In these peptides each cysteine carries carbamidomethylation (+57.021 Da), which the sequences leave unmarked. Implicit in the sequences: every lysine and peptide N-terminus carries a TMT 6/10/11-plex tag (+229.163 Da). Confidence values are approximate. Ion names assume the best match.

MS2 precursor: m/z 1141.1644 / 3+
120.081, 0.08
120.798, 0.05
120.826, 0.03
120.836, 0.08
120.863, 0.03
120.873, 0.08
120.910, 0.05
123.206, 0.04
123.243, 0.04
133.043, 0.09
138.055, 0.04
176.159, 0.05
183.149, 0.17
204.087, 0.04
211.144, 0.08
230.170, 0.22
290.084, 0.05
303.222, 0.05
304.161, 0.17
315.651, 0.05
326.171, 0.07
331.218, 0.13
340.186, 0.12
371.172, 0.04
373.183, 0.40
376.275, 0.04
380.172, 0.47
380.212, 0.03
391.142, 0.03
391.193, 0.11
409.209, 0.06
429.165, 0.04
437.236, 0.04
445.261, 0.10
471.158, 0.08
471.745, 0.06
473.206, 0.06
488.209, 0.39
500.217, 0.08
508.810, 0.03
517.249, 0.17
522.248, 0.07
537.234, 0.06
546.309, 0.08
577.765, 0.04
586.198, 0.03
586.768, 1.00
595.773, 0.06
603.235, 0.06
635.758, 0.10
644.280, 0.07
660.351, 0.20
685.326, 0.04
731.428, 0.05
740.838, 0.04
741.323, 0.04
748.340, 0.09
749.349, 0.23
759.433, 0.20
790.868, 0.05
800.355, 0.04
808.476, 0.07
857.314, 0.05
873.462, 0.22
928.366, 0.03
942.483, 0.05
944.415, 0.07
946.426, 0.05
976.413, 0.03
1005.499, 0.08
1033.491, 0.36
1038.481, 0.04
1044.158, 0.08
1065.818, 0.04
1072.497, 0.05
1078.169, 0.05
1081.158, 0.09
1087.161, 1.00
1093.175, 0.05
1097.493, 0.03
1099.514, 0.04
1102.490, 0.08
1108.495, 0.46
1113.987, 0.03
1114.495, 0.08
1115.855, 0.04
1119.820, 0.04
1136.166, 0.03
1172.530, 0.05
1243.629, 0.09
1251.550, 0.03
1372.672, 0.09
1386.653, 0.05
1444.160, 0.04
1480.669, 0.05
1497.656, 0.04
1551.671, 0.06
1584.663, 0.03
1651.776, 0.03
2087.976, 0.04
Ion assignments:
304.161	y2 +RE
471.158	y3 +S(+79.97)
857.314	y6 +RDD
429.165	y6++
635.758	y10++
331.218	b1 +T
445.261	b2 +N
546.309	b3 +T
660.351	b4 +N
873.462	b6 +VN
1033.491	b7 +C
1243.629	b9 +PI
1372.672	b10 +E
373.183	y3-H3PO4
488.209	y4-H3PO4
603.235	y5-H3PO4
380.172	y6-H3PO4++
473.206	y8-H3PO4++
537.234	y9-H3PO4++
1172.530	y10-H3PO4
586.768	y10-H3PO4++
644.280	y11-H3PO4++
749.349	y13-H3PO4++
976.413	y16-H3PO4++
2087.976	b16-CH4SO
303.222	a1
1005.499	a7
1108.495	parent-H3PO4+++
183.149	int. PI-CO
211.144	int. PI
326.171	int. PLD
340.186	int. PIE
371.172	int. CPI
500.217	int. CPIE
120.081	imm F
133.043	imm C(cam)
230.170	intact tag
Suggested sequence: TNTNVNCPIECFM(+15.99)PLDVQADRDDS(+79.97)RE
Chance of being right: 0.99
PTMs: oxidation on M13 and phosphorylation on S24; Molecular formula: C133[13C]4H219N39[15N]O54PS3; Mass error: +2.6 ppm; Intensity explained: 58%; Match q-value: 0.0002

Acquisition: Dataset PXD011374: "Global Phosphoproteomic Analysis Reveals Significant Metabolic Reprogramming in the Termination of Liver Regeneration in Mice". Sampled organism(s): Mus musculus. Sample conditions: material: liver; extract: phosphopeptides (IMAC enrichment). Peptides were generated by digestion with trypsin. Data were collected with HCD fragmentation on Q Exactive Plus.